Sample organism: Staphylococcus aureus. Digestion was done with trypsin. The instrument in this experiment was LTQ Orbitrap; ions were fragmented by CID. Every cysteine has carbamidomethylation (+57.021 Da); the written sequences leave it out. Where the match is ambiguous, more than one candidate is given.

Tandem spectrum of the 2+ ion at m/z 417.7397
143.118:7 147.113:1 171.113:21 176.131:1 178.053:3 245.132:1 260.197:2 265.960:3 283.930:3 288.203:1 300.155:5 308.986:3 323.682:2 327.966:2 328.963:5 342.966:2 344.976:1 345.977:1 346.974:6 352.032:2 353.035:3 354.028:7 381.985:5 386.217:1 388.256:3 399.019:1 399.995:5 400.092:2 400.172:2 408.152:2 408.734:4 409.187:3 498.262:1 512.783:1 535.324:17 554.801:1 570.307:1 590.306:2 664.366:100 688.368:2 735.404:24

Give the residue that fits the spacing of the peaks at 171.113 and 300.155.
Delta = 129.042; match: glutamate (E) (residue mass 129.043).

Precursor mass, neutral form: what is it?
The expression (m/z − 1.00728) × 2 evaluates to 833.465 Da.

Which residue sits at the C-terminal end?
Lysine, K.

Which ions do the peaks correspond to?
a2 143.12
y1 147.11
b2 171.11
y2 260.20
b3 300.16
y5-H2O²⁺ 323.68
y3 388.26
parent-H2O²⁺ 408.73
y4 535.32
y5 664.37
b6 688.37
y6 735.40

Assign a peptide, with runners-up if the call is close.
VAEFQLK [high]

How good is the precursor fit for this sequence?
Against the calculated m/z of 417.7396, the error is +0.2 ppm.

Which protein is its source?
Putative pyruvate, phosphate dikinase regulatory protein (O05337), residues 80 to 86; it is shared, with other genes numbering 2.